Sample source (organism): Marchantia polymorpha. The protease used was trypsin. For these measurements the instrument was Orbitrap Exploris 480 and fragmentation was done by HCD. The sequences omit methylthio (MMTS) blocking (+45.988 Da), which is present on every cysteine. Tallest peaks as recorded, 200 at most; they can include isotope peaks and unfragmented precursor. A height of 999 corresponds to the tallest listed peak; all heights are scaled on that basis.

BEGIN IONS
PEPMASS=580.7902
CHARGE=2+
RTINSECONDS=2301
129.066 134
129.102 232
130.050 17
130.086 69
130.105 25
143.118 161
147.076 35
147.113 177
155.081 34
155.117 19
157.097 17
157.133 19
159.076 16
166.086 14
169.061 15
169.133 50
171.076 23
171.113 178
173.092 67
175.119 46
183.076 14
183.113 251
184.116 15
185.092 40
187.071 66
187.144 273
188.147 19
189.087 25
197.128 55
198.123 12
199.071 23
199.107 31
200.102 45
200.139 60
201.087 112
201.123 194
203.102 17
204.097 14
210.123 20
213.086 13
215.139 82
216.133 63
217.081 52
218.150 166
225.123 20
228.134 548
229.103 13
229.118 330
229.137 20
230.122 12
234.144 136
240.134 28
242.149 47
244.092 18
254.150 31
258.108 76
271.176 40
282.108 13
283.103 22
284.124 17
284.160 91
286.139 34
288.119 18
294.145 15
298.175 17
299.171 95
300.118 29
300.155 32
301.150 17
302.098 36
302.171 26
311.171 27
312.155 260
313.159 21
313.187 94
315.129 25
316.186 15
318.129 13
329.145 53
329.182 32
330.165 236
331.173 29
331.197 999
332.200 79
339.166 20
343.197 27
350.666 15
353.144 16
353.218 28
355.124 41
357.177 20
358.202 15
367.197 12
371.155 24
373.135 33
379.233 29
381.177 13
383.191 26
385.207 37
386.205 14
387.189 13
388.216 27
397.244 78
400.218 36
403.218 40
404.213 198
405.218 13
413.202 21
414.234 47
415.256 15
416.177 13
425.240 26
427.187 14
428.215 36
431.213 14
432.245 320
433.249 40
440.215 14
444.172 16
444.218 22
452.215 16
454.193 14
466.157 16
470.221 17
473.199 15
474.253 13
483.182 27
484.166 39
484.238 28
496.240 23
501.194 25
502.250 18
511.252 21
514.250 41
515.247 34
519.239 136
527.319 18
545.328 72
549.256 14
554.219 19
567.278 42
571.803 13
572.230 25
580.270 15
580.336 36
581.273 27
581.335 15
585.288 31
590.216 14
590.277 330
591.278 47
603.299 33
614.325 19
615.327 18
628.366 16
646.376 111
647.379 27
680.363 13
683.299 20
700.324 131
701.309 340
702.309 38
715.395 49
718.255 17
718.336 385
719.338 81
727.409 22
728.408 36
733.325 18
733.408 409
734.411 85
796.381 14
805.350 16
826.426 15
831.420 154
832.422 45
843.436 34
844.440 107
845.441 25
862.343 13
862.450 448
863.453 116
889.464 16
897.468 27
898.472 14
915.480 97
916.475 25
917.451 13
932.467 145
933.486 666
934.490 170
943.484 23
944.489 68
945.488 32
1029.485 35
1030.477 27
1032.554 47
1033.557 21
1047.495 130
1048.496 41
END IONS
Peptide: LDTIQADGEAK
Confidence: 99%
Theoretical neutral mass: 1159.5721 Da; Explained intensity: 33%; Bonds covered: 9 of 10; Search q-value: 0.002; Measured neutral mass: 1159.566 Da
Fragment matches: 129.102 -> y1-H2O; 130.086 -> y1-NH3; 130.105 -> y1-H2O isotope; 147.113 -> y1; 200.139 -> y2-H2O; 201.123 -> a2; 218.150 -> y2; 229.118 -> b2; 230.122 -> b2 isotope; 244.092 -> int. ADG; 258.108 -> int. GEA; 302.098 -> int. DGE; 302.171 -> a3; 312.155 -> b3-H2O; 313.159 -> b3-H2O isotope; 313.187 -> int. IQA; 315.129 -> int. QAD; 329.182 -> y3-H2O; 330.165 -> b3; 343.197 -> int. TIQ; 350.666 -> y7-H2O++; 373.135 -> int. ADGE; 386.205 -> y4-H2O; 387.189 -> y4-NH3; 404.213 -> y4; 405.218 -> y4 isotope; 414.234 -> int. TIQA; 425.240 -> b4-H2O; 519.239 -> y5; 590.277 -> y6; 591.278 -> y6 isotope; 700.324 -> y7-H2O; 701.309 -> y7-NH3; 702.309 -> y7-NH3 isotope; 718.336 -> y7; 719.338 -> y7 isotope; 796.381 -> b8-H2O; 831.420 -> y8; 832.422 -> y8 isotope; 932.467 -> y9; 1029.485 -> y10-H2O; 1047.495 -> y10; 1048.496 -> y10 isotope
Probable second peptide in the scan: GAVAESTLTPSK, 2+, precursor 580.81. Ions: 129.066 -> b2; 228.134 -> b3; 234.144 -> y2; 299.171 -> b4; 331.197 -> y3; 428.215 -> b5; 432.245 -> y4; 515.247 -> b6; 545.328 -> y5; 646.376 -> y6; 733.408 -> y7; 862.450 -> y8; 933.486 -> y9; 1032.554 -> y10